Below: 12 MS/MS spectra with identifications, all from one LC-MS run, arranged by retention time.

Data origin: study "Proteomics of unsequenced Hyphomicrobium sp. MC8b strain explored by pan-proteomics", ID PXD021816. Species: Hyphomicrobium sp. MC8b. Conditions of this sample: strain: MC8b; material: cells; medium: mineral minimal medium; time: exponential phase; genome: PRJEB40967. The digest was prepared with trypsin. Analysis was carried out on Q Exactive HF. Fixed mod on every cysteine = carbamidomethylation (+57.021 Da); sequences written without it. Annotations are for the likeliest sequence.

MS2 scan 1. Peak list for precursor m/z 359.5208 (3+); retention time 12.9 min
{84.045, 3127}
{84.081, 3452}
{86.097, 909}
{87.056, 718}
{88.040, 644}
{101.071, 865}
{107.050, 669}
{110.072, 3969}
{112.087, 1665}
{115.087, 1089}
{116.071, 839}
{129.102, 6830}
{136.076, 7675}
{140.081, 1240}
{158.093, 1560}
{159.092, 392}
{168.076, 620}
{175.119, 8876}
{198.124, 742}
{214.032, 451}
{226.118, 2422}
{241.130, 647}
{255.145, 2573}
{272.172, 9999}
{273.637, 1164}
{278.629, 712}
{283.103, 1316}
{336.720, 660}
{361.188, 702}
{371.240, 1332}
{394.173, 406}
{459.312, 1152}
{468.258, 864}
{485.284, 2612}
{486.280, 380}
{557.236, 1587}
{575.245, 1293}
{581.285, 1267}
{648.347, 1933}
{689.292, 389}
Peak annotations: imm. Q-NH3 at 84.045, imm. K-NH3 at 84.081, imm. N at 87.056, imm. D at 88.040, a1 at 101.071, imm. R-NH3 at 112.087, imm. Y at 136.076, a2 at 158.093, b2-H2O at 168.076, y1 at 175.119, y2-NH3 at 255.145, y2 at 272.172, b3-H2O at 283.103, y3 at 371.240, y4-NH3 at 468.258, y4 at 485.284, b5-NH3 at 575.245, y5 at 648.347, b6-NH3 at 689.292
First choice: QGDKYNVPR
Chance of being right: 99%
Also possible: none
Precursor error: -0.5 ppm | Share of listed intensity explained: 65%

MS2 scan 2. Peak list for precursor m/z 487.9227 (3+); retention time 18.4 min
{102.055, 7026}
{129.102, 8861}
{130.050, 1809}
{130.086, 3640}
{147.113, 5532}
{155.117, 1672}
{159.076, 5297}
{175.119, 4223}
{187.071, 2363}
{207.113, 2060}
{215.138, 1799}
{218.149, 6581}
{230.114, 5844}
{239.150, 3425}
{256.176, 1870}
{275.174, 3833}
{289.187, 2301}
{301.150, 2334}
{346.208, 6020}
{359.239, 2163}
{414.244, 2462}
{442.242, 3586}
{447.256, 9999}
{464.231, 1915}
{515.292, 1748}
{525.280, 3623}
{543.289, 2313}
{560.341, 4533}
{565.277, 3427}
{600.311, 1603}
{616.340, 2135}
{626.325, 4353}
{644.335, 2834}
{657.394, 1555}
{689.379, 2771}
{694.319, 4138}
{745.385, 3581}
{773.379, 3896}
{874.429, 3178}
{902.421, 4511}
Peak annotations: imm. E at 102.055, y1-H2O at 129.102, y1-NH3 at 130.086, y1 at 147.113, int(TG) at 159.076, int(GE) at 187.071, int(IT) at 215.138, y2 at 218.149, int(TGA) at 230.114, b2-NH3 at 239.150, b2 at 256.176, y3 at 289.187, int(TGAA) at 301.150, y4 at 346.208, a4 at 414.244, b4 at 442.242, y5 at 447.256, a5 at 515.292, b5-H2O at 525.280, b5 at 543.289, y6 at 560.341, a6 at 616.340, b6-H2O at 626.325, b6 at 644.335, y7 at 689.379, a7 at 745.385, b7 at 773.379, a8 at 874.429, b8 at 902.421
First choice: VRGETTEEITGAAK
Chance of being right: 99%
Also possible: none
Precursor error: -0.6 ppm | Share of listed intensity explained: 81%

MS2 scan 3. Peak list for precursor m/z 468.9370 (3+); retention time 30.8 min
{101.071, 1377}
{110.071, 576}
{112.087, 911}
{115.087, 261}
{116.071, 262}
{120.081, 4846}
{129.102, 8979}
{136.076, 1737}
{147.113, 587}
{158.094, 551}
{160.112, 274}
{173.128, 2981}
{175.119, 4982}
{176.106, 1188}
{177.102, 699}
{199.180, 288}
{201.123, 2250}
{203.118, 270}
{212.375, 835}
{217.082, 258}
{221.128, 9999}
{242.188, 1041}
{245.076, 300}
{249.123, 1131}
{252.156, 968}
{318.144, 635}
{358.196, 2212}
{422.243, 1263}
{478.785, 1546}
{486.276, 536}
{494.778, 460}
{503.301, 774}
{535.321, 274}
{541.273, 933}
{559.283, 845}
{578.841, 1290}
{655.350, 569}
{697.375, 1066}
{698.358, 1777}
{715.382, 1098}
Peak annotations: imm. R-NH3 at 112.087, imm. F at 120.081, y1-NH3 at 158.094, int(SI-CO) at 173.128, y1 at 175.119, int(SI) at 201.123, a2 at 221.128, int(IK) at 242.188, b2 at 249.123, y4(2+) at 252.156, b3-H2O at 318.144, y6(2+) at 358.196, y7(2+) at 422.243, y8(2+) at 478.785, y4-NH3 at 486.276, y4 at 503.301, int(PDATR) at 541.273, y10(2+) at 578.841, y6-H2O at 697.375, y6-NH3 at 698.358, y6 at 715.382
First choice: TFSIIKPDATRR
Chance of being right: 99%
Also possible: none
Precursor error: +0.5 ppm | Share of listed intensity explained: 68%

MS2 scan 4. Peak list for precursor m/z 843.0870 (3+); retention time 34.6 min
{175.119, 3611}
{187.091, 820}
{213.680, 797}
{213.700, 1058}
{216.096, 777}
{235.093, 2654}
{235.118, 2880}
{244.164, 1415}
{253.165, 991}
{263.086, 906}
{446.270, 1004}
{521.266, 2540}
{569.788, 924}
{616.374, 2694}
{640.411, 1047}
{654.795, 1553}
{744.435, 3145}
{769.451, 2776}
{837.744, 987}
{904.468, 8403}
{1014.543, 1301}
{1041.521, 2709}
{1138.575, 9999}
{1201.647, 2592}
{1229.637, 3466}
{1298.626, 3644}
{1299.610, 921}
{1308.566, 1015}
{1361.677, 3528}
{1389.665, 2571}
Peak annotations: y1 at 175.119, int(SQ) at 216.096, int(PH) at 235.118, b2-NH3 at 253.165, y9(2+) at 521.266, y10(2+) at 569.788, y6 at 616.374, b6 at 640.411, y7 at 744.435, b7 at 769.451, y8 at 904.468, b10 at 1014.543, y9 at 1041.521, y10 at 1138.575, a12 at 1201.647, b12 at 1229.637, y11 at 1298.626, a13 at 1361.677, b13 at 1389.665
First choice: LRTGVLEGSTSQCPHCQGTGIIR
Chance of being right: 90%
Also possible: none
Precursor error: -1.6 ppm | Share of listed intensity explained: 82%

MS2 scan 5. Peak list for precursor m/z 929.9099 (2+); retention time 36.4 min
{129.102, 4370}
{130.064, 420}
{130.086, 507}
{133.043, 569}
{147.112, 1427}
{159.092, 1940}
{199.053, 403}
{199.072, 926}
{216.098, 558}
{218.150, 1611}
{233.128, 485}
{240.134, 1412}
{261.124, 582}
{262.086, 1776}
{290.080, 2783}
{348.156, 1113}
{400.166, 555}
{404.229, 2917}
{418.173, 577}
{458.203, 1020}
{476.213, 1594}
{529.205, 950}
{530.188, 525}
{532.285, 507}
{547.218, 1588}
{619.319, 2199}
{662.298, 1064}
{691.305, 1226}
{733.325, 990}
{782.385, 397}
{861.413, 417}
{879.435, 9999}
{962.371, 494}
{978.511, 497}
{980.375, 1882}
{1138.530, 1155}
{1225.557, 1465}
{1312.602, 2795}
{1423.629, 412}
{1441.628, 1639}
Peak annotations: y1-H2O at 129.102, y1-NH3 at 130.086, a1 at 133.043, y1 at 147.112, imm. W at 159.092, int(SQ) at 216.098, y2 at 218.150, int(PY-CO) at 233.128, int(PY) at 261.124, a2 at 262.086, b2 at 290.080, int(PYS) at 348.156, b3-H2O at 400.166, y3 at 404.229, b3 at 418.173, int(PYSQ) at 476.213, b4-H2O at 529.205, b4-NH3 at 530.188, y4 at 532.285, b4 at 547.218, y5 at 619.319, int(PYSQWA) at 733.325, y6 at 782.385, y7-H2O at 861.413, y7 at 879.435, b8-H2O at 962.371, y8 at 978.511, b8 at 980.375, y9 at 1138.530, y10 at 1225.557, y11 at 1312.602, y12-H2O at 1423.629, y12 at 1441.628
First choice: CEKESSCVPYSQWAK
Chance of being right: 99%
Also possible: none
Precursor error: +1.4 ppm | Share of listed intensity explained: 89%

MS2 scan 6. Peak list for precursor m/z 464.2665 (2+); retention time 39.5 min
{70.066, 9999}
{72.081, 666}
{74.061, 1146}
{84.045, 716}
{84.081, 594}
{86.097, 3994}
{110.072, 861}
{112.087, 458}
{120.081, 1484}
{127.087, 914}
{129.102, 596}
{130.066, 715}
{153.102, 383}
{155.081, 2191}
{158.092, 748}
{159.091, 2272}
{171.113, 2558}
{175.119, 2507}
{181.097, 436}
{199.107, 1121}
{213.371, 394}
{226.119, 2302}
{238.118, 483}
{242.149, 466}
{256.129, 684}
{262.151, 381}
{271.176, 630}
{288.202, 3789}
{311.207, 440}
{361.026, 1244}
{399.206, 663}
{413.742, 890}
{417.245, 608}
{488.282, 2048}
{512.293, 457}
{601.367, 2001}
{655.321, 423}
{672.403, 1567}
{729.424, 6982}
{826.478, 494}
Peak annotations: imm. P at 70.066, a1 at 74.061, imm. E-H2O at 84.045, imm. L/I at 86.097, imm. R-NH3 at 112.087, int(PG-CO) at 127.087, int(PG) at 155.081, y1-NH3 at 158.092, a2 at 171.113, y1 at 175.119, b2-H2O at 181.097, b2 at 199.107, int(PGA) at 226.119, b3-H2O at 238.118, int(GAL) at 242.149, b3 at 256.129, y2-NH3 at 271.176, y2 at 288.202, y8(2+) at 413.742, y3 at 417.245, y4 at 488.282, y5 at 601.367, y6 at 672.403, y7 at 729.424, y8 at 826.478
First choice: TPGALAELR
Chance of being right: 99%
Also possible: none
Precursor error: -0.1 ppm | Share of listed intensity explained: 81%

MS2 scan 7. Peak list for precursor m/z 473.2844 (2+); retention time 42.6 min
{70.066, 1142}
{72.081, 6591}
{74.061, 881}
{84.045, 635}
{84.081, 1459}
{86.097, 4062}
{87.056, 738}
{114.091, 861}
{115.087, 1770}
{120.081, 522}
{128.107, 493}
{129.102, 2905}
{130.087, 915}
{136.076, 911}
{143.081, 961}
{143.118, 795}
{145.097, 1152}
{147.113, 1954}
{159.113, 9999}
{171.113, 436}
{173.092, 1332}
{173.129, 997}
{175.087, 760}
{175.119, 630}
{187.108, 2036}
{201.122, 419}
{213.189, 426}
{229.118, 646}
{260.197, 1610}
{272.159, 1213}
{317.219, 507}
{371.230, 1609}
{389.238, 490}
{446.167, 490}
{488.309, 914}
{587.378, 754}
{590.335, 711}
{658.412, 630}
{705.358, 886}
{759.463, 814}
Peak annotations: imm. V at 72.081, imm. T at 74.061, imm. E-H2O at 84.045, imm. K-NH3 at 84.081, imm. L/I at 86.097, y1-H2O at 129.102, y1-NH3 at 130.087, int(AV-CO) at 143.118, int(TA-CO) at 145.097, y1 at 147.113, a2 at 159.113, int(AV) at 171.113, int(TA) at 173.092, int(VT-CO) at 173.129, b2 at 187.108, int(VT) at 201.122, int(VE) at 229.118, y2 at 260.197, int(VTA) at 272.159, y3-H2O at 371.230, y3 at 389.238, y4 at 488.309, y5 at 587.378, y6 at 658.412, y7 at 759.463
First choice: SVTAVVELK
Chance of being right: 99%
Also possible: none
Precursor error: -0.0 ppm | Share of listed intensity explained: 79%

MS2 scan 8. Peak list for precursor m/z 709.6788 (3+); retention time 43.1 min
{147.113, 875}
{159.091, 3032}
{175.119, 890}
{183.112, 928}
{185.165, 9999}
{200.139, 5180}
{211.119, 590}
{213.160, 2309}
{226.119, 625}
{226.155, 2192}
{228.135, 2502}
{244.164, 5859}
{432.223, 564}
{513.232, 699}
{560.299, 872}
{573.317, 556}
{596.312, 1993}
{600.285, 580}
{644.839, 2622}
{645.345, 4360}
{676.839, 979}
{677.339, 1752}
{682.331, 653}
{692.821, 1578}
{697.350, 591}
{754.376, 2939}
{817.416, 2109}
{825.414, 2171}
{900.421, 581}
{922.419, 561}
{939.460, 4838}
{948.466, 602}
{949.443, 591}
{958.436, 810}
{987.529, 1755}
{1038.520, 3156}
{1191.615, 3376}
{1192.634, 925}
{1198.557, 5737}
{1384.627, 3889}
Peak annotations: y1 at 147.113, imm. W at 159.091, a2 at 185.165, b2 at 213.160, y2-H2O at 226.155, y2 at 244.164, y4 at 560.299, y11(2+) at 692.821, y5 at 697.350, y6 at 754.376, y7 at 825.414, y16(2+) at 900.421, y8-NH3 at 922.419, y8 at 939.460, y9 at 1038.520, y10 at 1198.557, y11 at 1384.627
First choice: VLDGTSGLWCVNAGHCRPK
Chance of being right: 99%
Also possible: none
Precursor error: -0.2 ppm | Share of listed intensity explained: 59%

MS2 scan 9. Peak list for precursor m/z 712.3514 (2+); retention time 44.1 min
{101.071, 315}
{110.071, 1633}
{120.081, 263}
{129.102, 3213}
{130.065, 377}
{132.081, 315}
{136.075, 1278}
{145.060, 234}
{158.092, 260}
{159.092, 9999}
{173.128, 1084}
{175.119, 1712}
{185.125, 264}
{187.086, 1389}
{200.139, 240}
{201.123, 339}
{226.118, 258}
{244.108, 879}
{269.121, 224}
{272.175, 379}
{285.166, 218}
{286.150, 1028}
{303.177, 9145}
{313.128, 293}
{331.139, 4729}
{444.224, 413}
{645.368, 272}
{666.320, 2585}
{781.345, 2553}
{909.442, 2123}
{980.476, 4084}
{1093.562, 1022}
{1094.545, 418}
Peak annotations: imm. Q at 101.071, imm. F at 120.081, b2 at 145.060, y1-NH3 at 158.092, imm. W at 159.092, y1 at 175.119, int(AK) at 200.139, int(GW) at 244.108, y2-H2O at 285.166, y2-NH3 at 286.150, y2 at 303.177, b3-H2O at 313.128, b3 at 331.139, b4 at 444.224, y5 at 666.320, y6 at 781.345, y7 at 909.442, y8 at 980.476, y9 at 1093.562
First choice: SGWLAKDTFDQR
Chance of being right: 99%
Also possible: none
Precursor error: -0.7 ppm | Share of listed intensity explained: 79%

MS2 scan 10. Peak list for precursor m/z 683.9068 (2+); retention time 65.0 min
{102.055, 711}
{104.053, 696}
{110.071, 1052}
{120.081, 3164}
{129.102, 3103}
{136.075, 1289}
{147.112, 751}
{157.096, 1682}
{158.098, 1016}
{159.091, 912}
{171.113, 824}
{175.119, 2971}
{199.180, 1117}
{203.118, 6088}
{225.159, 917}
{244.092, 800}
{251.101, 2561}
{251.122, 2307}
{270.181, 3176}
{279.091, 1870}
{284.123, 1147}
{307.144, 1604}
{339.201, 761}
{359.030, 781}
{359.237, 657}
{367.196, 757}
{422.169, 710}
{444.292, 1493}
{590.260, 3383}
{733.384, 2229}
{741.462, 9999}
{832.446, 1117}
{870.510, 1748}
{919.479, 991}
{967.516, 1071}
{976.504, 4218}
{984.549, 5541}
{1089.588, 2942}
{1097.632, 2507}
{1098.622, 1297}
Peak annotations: imm. E at 102.055, a2 at 129.102, b2 at 157.096, y1 at 175.119, b3 at 270.181, y3 at 359.237, y7 at 741.462, y8 at 870.510, y9-NH3 at 967.516, y9 at 984.549, y10 at 1097.632
First choice: GVIINEPSVVAIR
Chance of being right: 99%
Also possible: none
Precursor error: +0.8 ppm | Share of listed intensity explained: 40%

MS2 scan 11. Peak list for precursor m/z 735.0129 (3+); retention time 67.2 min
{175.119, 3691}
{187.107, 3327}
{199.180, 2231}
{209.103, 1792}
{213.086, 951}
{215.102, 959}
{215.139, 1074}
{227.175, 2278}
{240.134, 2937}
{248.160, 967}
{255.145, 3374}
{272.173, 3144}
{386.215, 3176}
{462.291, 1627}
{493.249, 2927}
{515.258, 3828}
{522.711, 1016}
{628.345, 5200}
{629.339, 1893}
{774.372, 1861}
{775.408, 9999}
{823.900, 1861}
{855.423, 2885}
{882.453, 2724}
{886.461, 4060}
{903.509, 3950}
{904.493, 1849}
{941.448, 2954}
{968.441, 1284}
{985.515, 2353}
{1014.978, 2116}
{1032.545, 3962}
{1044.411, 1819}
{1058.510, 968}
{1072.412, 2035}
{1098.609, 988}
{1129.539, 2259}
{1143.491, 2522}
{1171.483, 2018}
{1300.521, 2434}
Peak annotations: y1 at 175.119, y2-NH3 at 255.145, y2 at 272.173, y3 at 386.215, y4 at 515.258, y5 at 628.345, y6 at 775.408, y13(2+) at 855.423, y7 at 903.509, y15(2+) at 941.448, b17(2+) at 1014.978, y8 at 1032.545, y17(2+) at 1058.510, b9 at 1072.412, a10 at 1143.491, b10 at 1171.483, b11 at 1300.521
First choice: SSFGDDRCFVEKFIENPR
Chance of being right: 99%
Also possible: none
Precursor error: +0.2 ppm | Share of listed intensity explained: 56%

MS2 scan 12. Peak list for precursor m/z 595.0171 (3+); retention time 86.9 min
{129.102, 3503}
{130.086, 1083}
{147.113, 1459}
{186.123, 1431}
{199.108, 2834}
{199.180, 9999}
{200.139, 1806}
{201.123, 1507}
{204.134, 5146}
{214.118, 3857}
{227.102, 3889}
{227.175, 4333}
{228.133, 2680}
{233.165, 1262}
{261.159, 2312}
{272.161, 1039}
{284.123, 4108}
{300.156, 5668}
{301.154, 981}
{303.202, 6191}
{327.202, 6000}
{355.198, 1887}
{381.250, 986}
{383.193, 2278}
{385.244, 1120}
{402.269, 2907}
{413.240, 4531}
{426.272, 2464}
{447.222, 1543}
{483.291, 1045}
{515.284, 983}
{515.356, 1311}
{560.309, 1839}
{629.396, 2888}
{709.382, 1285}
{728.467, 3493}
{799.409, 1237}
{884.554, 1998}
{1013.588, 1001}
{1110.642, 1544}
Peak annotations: y1-H2O at 129.102, y1-NH3 at 130.086, y1 at 147.113, y2-H2O at 186.123, int(PE-CO) at 199.108, a2 at 199.180, int(NI-CO) at 200.139, y2 at 204.134, int(VN) at 214.118, int(PE) at 227.102, b2 at 227.175, int(NI) at 228.133, int(IF-CO) at 233.165, int(IF) at 261.159, int(PEG) at 284.123, int(IAD) at 300.156, y3 at 303.202, int(VNI) at 327.202, int(PEGV) at 383.193, y4-NH3 at 385.244, y4 at 402.269, b4 at 413.240, int(VVNI) at 426.272, int(ADIF) at 447.222, y5 at 515.356, y6 at 629.396, y7 at 728.467, y9 at 884.554, y10 at 1013.588, y11 at 1110.642
First choice: IIADIFPEGVVNIVVGK
Chance of being right: 99%
Also possible: none
Precursor error: +0.2 ppm | Share of listed intensity explained: 88%